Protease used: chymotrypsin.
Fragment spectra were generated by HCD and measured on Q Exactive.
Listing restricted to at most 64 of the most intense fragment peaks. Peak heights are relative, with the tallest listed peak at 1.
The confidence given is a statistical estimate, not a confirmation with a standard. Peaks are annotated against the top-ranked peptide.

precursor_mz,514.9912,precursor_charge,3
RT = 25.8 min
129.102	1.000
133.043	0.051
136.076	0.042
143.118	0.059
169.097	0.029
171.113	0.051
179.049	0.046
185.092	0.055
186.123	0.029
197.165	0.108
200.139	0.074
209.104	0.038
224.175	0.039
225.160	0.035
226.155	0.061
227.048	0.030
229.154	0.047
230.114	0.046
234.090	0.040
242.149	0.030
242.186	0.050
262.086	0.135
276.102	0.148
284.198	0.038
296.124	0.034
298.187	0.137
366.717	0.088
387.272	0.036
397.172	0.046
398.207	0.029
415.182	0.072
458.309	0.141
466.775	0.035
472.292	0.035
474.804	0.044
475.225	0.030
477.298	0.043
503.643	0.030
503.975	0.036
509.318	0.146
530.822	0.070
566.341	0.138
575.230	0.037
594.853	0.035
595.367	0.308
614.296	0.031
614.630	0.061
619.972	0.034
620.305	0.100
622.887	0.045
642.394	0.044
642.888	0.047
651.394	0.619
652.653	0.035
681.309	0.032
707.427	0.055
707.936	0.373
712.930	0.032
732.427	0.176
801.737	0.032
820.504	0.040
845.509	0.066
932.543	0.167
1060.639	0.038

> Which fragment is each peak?
387.272: y3+ +RVL
458.309: y4+ +A
595.367: y5+ +H
298.187: y5++
732.427: y6+ +H
366.717: y6++
845.509: y7+ +I
932.543: y8+ +S
466.775: y8++
1060.639: y9+ +K
530.822: y9++
566.341: y10++ +A
622.887: y11++ +L
651.394: y12++ +G
707.936: y13++ +L
472.292: y13+++
242.186: b2+ +KL
474.804: b9++
642.394: y12-H2O++
224.175: b2-H2O+
225.160: b2-NH3+
509.318: precursor-NH3+++
143.118: internal LG-CO
171.113: internal LG
200.139: internal AK
209.104: internal HA
242.149: internal GLA
284.198: internal LGL

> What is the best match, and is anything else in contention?
KLGLAKSIHHARVL
ID confidence: 0.99